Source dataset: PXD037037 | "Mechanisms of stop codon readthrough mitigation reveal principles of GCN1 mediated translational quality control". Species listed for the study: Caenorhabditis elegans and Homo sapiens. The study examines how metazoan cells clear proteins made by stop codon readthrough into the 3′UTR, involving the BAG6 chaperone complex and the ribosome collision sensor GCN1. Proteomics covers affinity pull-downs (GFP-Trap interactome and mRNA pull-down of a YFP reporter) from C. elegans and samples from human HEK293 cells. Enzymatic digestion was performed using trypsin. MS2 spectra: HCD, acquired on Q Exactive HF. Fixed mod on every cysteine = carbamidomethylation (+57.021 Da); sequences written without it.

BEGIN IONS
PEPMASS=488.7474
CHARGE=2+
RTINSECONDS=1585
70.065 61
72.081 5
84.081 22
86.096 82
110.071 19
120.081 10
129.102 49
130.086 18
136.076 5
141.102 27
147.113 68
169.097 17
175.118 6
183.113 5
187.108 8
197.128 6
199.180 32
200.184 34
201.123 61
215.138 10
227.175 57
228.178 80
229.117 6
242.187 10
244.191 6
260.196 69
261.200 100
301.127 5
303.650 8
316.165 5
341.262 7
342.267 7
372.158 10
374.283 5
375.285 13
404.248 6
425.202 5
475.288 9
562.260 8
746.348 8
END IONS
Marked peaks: 147.113 y1 | 425.202 y3 | 562.260 y4 | 169.097 b2 | 316.165 b3 | 129.102 y1-H2O | 130.086 y1-NH3 | 141.102 a2 | 70.065 imm P | 72.081 imm V | 84.081 imm K-NH3 | 110.071 imm H | 120.081 imm F | 136.076 imm Y
Peptide: PAFVHYDK
Conf.: secure, 98%
Elemental formula: C47H65N11O12; Calculated monoisotopic mass: 975.4814 Da; Precursor mass error: -1.2 ppm; Backbone bonds with an ion: 5 of 7; Protein match: Proline-, glutamic acid- and leucine-rich protein 1 (PELP1, Q8IZL8); Location: 763-770; Protein's organism: Homo sapiens; Measured neutral mass: 975.480 Da; Residues the ladder does not order: P1-A2, Y6-D7